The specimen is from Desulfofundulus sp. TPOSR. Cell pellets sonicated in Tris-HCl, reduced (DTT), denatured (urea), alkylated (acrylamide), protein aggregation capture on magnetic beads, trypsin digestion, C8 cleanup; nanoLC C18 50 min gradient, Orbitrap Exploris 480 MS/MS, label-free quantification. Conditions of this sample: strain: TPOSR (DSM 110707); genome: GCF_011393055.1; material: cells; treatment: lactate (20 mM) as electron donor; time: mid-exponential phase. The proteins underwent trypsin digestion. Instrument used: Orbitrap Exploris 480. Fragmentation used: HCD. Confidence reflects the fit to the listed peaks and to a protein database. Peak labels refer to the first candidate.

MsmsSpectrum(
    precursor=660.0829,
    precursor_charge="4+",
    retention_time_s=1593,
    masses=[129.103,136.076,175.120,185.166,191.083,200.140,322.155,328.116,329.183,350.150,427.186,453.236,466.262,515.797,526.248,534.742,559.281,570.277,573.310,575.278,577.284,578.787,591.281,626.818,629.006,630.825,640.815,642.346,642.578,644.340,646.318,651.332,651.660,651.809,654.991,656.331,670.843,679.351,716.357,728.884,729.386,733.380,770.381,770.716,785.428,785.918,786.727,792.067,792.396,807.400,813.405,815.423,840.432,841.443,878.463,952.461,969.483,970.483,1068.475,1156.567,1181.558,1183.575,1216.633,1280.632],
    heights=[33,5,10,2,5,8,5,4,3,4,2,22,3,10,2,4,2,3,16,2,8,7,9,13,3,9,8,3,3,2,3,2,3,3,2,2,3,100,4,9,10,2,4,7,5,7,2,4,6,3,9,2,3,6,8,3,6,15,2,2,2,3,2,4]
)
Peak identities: 175.120: y1 +R, 733.380: y6, 466.262: y8²⁺ +VV, 515.797: y9²⁺ +V, 573.310: y10²⁺ +D, 630.825: y11²⁺ +D, 679.351: y12²⁺ +P, 453.236: y12³⁺, 728.884: y13²⁺ +V, 785.428: y14²⁺ +L, 878.463: y16²⁺ +GE, 770.381: y20³⁺, 813.405: y21³⁺ +E, 200.140: b2 +AK, 329.183: b3 +E, 1068.475: b9, 534.742: b9²⁺, 1181.558: b10 +L, 591.281: b10²⁺, 1280.632: b11 +V, 640.815: b11²⁺, 716.357: y6-NH3, 815.423: y7-NH3, 670.843: y12-NH3²⁺, 841.443: y15-NH3²⁺, 1216.633: b11-CH4SO, 328.116: internal PDD, 427.186: internal VPDD, 136.076: imm(Y), 729.386: y13²⁺ 13C, 770.716: y20³⁺ 13C
Match: AKEYM[Oxidation]DKGELVPDDVVVGMVRDR (very high)
Elemental formula: C112H185N31O38S2
Theoretical neutral mass: 2636.2938 Da
Intensity explained: 64%
Bonds covered: 12 of 22
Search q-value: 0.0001